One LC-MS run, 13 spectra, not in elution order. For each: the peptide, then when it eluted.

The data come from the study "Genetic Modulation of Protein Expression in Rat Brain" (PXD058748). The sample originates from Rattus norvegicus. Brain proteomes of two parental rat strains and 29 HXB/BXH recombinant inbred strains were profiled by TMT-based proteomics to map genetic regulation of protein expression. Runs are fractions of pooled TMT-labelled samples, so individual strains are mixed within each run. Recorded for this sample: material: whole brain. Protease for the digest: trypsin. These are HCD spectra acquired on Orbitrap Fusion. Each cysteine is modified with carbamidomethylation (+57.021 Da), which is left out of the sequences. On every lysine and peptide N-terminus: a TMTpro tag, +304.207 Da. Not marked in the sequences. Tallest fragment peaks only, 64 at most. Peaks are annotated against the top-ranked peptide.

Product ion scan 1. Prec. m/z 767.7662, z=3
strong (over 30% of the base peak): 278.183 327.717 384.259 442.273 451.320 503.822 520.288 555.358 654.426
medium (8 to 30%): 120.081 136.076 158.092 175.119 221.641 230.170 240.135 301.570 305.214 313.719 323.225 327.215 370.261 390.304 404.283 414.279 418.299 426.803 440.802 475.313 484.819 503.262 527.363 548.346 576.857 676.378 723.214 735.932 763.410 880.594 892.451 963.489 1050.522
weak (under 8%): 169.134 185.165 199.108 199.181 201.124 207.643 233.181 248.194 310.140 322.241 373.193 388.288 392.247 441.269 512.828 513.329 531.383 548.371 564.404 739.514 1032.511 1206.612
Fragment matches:
- y1, 175.119
- y4, 520.288
- y6, 676.378
- y7, 763.410
- y8, 892.451
- y9, 963.489
- y10, 1050.522
- y12, 1206.612
- b1, 442.273
- b1 2+, 221.641
- b2, 555.358
- b2 2+, 278.183
- b3, 654.426
- b3 2+, 327.717
- b4 2+, 384.259
- b5, 880.594
- b5 2+, 440.802
- b7 2+, 512.828
- b8 2+, 548.346
- b9 2+, 576.857
- y1-NH3, 158.092
- y4-NH3, 503.262
- y10-H2O, 1032.511
- b6-H2O 2+, 475.313
- b7-H2O 2+, 503.822
- a1, 414.279
- a2, 527.363
- PT internal, 199.108
- IS internal, 201.124
- Imm-F, 120.081
- cleaved tag, 305.214
- b7 2+ iso1, 513.329
Proposed peptide: HIVIISGAGVSAESGVPTFR
P(correct): 99%
RT (min): 58.6

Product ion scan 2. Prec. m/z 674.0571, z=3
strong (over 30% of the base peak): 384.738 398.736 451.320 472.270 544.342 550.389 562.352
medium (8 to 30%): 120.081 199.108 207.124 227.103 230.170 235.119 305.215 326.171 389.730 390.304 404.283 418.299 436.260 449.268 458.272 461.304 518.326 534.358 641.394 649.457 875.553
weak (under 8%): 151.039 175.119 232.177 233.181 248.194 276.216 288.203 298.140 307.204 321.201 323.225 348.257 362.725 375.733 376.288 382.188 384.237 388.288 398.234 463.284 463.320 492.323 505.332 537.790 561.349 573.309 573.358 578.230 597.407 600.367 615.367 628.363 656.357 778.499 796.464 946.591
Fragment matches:
- y1, 451.320
- y2, 550.389
- y3, 649.457
- y4, 778.499
- y5, 875.553
- y6, 946.591
- b1, 404.283
- b2, 461.304
- b3, 562.352
- b5, 796.464
- b5 2+, 398.736
- b6 2+, 472.270
- b7 2+, 537.790
- b8 2+, 573.309
- b3-H2O, 544.342
- b4-H2O, 641.394
- b5-H2O 2+, 389.730
- a1, 376.288
- a3, 534.358
- TP internal, 199.108
- PH-CO internal, 207.124
- PE internal, 227.103
- PH internal, 235.119
- APE internal, 298.140
- PEV internal, 326.171
- PHF internal, 382.188
- Imm-F, 120.081
- cleaved tag, 305.215
Proposed peptide: VGTPHFMAPEVVK
P(correct): 99%
RT (min): 51.5

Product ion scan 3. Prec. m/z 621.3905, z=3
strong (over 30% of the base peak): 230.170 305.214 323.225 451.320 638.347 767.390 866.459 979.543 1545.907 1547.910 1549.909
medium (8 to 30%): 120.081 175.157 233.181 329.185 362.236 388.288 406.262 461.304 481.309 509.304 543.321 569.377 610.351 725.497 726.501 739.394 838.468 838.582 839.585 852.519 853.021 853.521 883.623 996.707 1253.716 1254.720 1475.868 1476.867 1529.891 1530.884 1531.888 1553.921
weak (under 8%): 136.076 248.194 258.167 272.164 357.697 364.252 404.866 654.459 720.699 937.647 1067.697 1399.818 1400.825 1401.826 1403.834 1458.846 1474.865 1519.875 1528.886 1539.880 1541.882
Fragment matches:
- y1, 451.320
- y2, 883.623
- y3, 996.707
- b1, 362.236
- b2, 509.304
- b3, 638.347
- b4, 767.390
- b5, 866.459
- b6, 979.543
- a2, 481.309
- a3, 610.351
- a4, 739.394
- a5, 838.468
- Imm-F, 120.081
- cleaved tag, 305.214
Proposed peptide: GFEEVIKK
P(correct): 99%
RT (min): 44.7

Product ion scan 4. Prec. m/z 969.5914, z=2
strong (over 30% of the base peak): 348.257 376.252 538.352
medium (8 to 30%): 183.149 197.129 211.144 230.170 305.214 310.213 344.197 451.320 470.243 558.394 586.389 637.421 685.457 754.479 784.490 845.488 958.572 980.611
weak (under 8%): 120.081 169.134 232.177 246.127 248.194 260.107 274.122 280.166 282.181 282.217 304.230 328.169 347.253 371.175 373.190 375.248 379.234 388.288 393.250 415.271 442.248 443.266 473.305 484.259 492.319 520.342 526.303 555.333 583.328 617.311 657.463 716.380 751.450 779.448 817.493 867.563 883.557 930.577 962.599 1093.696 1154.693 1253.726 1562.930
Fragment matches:
- y1, 451.320
- y2, 538.352
- y3, 637.421
- y4, 784.490
- y5, 883.557
- y6, 980.611
- y7, 1093.696
- y8, 1253.726
- y11, 1562.930
- b1, 376.252
- b2, 473.305
- b3, 586.389
- b4, 685.457
- b5, 845.488
- b6, 958.572
- b8, 1154.693
- y2-H2O, 520.342
- y6-H2O, 962.599
- a1, 348.257
- a3, 558.394
- a4, 657.463
- a5, 817.493
- a6, 930.577
- PV-CO internal, 169.134
- PL-CO internal, 183.149
- PV internal, 197.129
- PL internal, 211.144
- CL-CO internal, 246.127
- VC internal, 260.107
- CL internal, 274.122
- PLV internal, 310.213
- PVF internal, 344.197
- CLP internal, 371.175
- LVC internal, 373.190
- PVFV internal, 443.266
- PLVC internal, 470.243
- PLVCL internal, 583.328
- Imm-F, 120.081
- cleaved tag, 305.214
Proposed peptide: APLVCLPVFVSK
P(correct): 99%
RT (min): 82.9

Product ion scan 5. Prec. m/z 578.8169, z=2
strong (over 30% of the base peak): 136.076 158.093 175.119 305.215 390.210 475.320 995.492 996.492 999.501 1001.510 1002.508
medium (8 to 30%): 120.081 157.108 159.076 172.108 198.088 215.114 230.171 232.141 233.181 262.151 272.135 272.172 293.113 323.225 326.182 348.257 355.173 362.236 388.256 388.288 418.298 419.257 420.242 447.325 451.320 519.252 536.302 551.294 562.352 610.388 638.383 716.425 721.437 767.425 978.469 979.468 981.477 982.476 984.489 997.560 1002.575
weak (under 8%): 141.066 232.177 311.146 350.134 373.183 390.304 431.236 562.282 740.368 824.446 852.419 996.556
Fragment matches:
- y1, 175.119
- y2, 232.141
- y4, 390.210
- y5, 519.252
- b1, 362.236
- b2, 475.320
- b3, 638.383
- b4, 767.425
- b5, 824.446
- y1-H2O, 157.108
- y1-NH3, 158.093
- y2-NH3, 215.114
- y4-NH3, 373.183
- a2, 447.325
- a3, 610.388
- YEG internal, 350.134
- Imm-Y, 136.076
- cleaved tag, 305.215
Proposed peptide: GLYEGTGR
P(correct): 99%
RT (min): 13.7

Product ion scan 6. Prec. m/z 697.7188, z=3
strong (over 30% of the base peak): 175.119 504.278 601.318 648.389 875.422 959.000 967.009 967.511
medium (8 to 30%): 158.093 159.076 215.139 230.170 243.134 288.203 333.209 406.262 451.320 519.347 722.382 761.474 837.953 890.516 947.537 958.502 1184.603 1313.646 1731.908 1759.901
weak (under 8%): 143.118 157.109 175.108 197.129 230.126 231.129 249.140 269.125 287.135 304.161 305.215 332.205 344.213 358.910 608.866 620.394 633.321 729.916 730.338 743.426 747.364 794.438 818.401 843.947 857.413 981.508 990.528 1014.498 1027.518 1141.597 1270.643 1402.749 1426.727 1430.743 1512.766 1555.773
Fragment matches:
- y1, 175.119
- y2, 304.161
- y4, 504.278
- y5, 633.321
- y6, 747.364
- y7, 818.401
- y8, 875.422
- y11 2+, 601.318
- y13 2+, 722.382
- b1, 406.262
- b2, 519.347
- b3, 648.389
- b4, 761.474
- b5, 890.516
- b6, 947.537
- b8 2+, 608.866
- b11 2+, 729.916
- b12 2+, 794.438
- b13 2+, 837.953
- y1-H2O, 157.109
- y1-NH3, 158.093
- y2-NH3, 287.135
- y6-NH3, 730.338
- y8-H2O, 857.413
- y9-NH3, 1014.498
- y11-NH3, 1184.603
- y12-NH3, 1313.646
- y13-NH3, 1426.727
- y14-NH3, 1555.773
- a3, 620.394
- IE-CO internal, 215.139
- IE internal, 243.134
- cleaved tag, 305.215
Proposed peptide: TIEIEGLRGANESLER
P(correct): 99%
RT (min): 43.0

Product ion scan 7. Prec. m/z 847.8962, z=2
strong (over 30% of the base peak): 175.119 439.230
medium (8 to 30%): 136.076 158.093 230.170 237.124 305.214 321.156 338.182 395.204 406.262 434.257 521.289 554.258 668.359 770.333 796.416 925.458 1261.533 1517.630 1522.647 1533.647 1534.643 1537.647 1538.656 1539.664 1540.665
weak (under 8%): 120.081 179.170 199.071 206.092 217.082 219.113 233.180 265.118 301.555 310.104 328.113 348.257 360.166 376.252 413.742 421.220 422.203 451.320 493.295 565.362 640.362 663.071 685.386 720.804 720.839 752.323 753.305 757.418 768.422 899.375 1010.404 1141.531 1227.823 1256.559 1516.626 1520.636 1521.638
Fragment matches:
- y1, 175.119
- y2, 338.182
- y3, 439.230
- y4, 554.258
- y6, 770.333
- y7, 899.375
- y10, 1261.533
- b1, 434.257
- b2, 521.289
- b3, 668.359
- b4, 796.416
- b5, 925.458
- b7, 1141.531
- b8, 1256.559
- y1-NH3, 158.093
- y2-NH3, 321.156
- y3-H2O, 421.220
- y3-NH3, 422.203
- y6-H2O, 752.323
- y6-NH3, 753.305
- y8-NH3, 1010.404
- a1, 406.262
- a2, 493.295
- a3, 640.362
- a4, 768.422
- ES-H2O internal, 199.071
- ES internal, 217.082
- TY-CO internal, 237.124
- TY internal, 265.118
- Imm-F, 120.081
- Imm-Y, 136.076
- cleaved tag, 305.214
Proposed peptide: ESFQESEDTYR
P(correct): 99%
RT (min): 18.9

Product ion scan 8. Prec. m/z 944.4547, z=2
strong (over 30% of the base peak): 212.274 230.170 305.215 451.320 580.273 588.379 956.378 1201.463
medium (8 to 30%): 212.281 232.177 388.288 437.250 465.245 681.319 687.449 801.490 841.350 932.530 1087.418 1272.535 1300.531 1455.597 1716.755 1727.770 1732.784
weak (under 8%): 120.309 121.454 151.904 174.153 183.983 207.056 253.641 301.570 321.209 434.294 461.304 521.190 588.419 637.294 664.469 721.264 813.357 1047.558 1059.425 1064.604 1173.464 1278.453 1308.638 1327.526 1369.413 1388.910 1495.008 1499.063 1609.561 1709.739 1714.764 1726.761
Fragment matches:
- y1, 451.320
- y2, 588.379
- y3, 687.449
- y4, 801.490
- y5, 932.530
- y6, 1047.558
- y8, 1308.638
- b1, 465.245
- b2, 580.273
- b3, 681.319
- b4, 841.350
- b5, 956.378
- b6, 1087.418
- b7, 1201.463
- b8, 1300.531
- y1-NH3, 434.294
- a1, 437.250
- a4, 813.357
- a6, 1059.425
- a7, 1173.464
- a8, 1272.535
- cleaved tag, 305.215
Proposed peptide: CDTCDMNVHK
P(correct): 99%
RT (min): 15.4

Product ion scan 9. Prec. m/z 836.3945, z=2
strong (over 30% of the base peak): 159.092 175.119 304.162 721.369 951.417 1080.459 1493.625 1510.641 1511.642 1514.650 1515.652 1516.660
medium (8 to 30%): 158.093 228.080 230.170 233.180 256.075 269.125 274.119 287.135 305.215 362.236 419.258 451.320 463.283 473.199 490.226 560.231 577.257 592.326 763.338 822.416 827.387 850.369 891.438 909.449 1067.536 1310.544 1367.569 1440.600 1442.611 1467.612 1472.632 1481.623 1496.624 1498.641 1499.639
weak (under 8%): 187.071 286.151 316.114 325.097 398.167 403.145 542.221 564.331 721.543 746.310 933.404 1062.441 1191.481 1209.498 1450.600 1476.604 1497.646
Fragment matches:
- y1, 175.119
- y2, 304.162
- y4, 490.226
- y5, 577.257
- y6, 763.338
- y7, 850.369
- y8, 951.417
- y9, 1080.459
- y10, 1209.498
- y11, 1310.544
- b1, 362.236
- b2, 463.283
- b3, 592.326
- b4, 721.369
- b5, 822.416
- b6, 909.449
- y1-NH3, 158.093
- y2-H2O, 286.151
- y2-NH3, 287.135
- y4-NH3, 473.199
- y5-NH3, 560.231
- y6-NH3, 746.310
- y8-H2O, 933.404
- y9-H2O, 1062.441
- y10-H2O, 1191.481
- b6-H2O, 891.438
- a3, 564.331
- precursor-H2O 2+, 827.387
- GE internal, 187.071
- SW internal, 274.119
- GEE internal, 316.114
- SGEE internal, 403.145
- Imm-W, 159.092
- cleaved tag, 305.215
Proposed peptide: GTEETSWSGEER
P(correct): 99%
RT (min): 14.3

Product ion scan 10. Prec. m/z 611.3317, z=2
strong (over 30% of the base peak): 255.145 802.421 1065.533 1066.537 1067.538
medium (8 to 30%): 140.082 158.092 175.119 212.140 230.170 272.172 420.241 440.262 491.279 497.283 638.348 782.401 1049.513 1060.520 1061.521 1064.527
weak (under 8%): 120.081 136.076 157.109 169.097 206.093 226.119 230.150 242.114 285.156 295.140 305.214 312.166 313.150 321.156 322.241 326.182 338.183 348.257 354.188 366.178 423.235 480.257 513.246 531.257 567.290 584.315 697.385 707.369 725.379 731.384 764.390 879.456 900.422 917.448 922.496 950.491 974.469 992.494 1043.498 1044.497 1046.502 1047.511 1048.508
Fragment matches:
- y1, 175.119
- y2, 272.172
- y4, 440.262
- y5, 497.283
- y6, 584.315
- y7, 731.384
- y8, 802.421
- b1, 420.241
- b2, 491.279
- b3, 638.348
- b4, 725.379
- b5, 782.401
- b6, 879.456
- b7, 950.491
- y1-H2O, 157.109
- y1-NH3, 158.092
- y2-NH3, 255.145
- y3-NH3, 326.182
- y4-NH3, 423.235
- y5-NH3, 480.257
- y6-NH3, 567.290
- b4-H2O, 707.369
- b5-H2O, 764.390
- a4, 697.385
- a7, 922.496
- PA internal, 169.097
- GPA internal, 226.119
- SGP internal, 242.114
- SGPA internal, 313.150
- Imm-F, 120.081
- cleaved tag, 305.214
Proposed peptide: DAFSGPAPR
P(correct): 99%
RT (min): 17.4

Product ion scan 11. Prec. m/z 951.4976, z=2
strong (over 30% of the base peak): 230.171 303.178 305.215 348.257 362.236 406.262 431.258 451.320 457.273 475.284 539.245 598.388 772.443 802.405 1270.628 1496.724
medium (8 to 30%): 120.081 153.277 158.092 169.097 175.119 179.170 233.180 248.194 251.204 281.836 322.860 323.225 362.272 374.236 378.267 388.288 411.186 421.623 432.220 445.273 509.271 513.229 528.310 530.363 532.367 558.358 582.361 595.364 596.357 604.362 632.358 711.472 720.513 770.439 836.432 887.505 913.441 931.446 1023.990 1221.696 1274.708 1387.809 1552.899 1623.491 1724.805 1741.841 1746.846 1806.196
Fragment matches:
- y1, 175.119
- y3, 303.178
- y4, 432.220
- y8, 802.405
- y9, 931.446
- y12, 1270.628
- y14, 1496.724
- b1, 406.262
- b3, 632.358
- y1-NH3, 158.092
- y9-H2O, 913.441
- a1, 378.267
- a3, 604.362
- cleaved tag, 305.215
Proposed peptide: TPEPLEEGLAEEAGR
P(correct): 99%
RT (min): 46.3

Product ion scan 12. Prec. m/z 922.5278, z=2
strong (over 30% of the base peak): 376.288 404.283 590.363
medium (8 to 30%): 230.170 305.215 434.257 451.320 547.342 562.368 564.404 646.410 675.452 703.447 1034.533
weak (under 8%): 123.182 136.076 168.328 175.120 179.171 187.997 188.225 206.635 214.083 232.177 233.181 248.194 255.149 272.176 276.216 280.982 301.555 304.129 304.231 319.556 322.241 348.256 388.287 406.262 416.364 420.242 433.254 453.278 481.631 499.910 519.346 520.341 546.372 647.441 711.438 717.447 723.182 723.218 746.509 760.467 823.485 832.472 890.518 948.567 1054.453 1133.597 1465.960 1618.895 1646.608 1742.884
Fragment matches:
- y1, 451.320
- y2, 564.404
- y3, 711.438
- b1, 434.257
- b2, 547.342
- b3, 646.410
- b4, 717.447
- b5, 832.472
- b7, 1034.533
- b8, 1133.597
- y3-CH4SO, 647.441
- y4-CH4SO, 746.509
- y6-CH4SO, 948.567
- a1, 406.262
- a2, 519.346
- precursor-CH4SO 2+, 890.518
- cleaved tag, 305.215
Proposed peptide: EIVADSDVM[Oxidation]LK
P(correct): 90%
RT (min): 49.3

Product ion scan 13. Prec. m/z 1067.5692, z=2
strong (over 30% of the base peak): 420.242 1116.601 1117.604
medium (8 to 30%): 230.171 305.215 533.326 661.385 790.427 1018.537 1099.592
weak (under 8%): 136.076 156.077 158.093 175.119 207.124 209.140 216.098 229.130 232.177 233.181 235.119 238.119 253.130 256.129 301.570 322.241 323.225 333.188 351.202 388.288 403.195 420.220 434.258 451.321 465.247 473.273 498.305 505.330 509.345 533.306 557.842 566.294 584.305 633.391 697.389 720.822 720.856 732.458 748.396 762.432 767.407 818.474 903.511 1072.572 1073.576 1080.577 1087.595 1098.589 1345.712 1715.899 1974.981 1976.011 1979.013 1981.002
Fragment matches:
- y1, 175.119
- y3, 333.188
- y4, 420.220
- y5, 533.306
- y7, 748.396
- y11, 1116.601
- b1, 420.242
- b2, 533.326
- b3, 661.385
- b4, 790.427
- b5, 903.511
- b6, 1018.537
- y1-NH3, 158.093
- y2-NH3, 229.130
- y4-NH3, 403.195
- y11-H2O, 1098.589
- a2, 505.330
- a3, 633.391
- a4, 762.432
- SQ internal, 216.098
- PGT-H2O internal, 238.119
- PGT internal, 256.129
- PGTISQ internal, 584.305
- cleaved tag, 305.215
Proposed peptide: DLQELDPGTISQISSAR
P(correct): 99%
RT (min): 59.9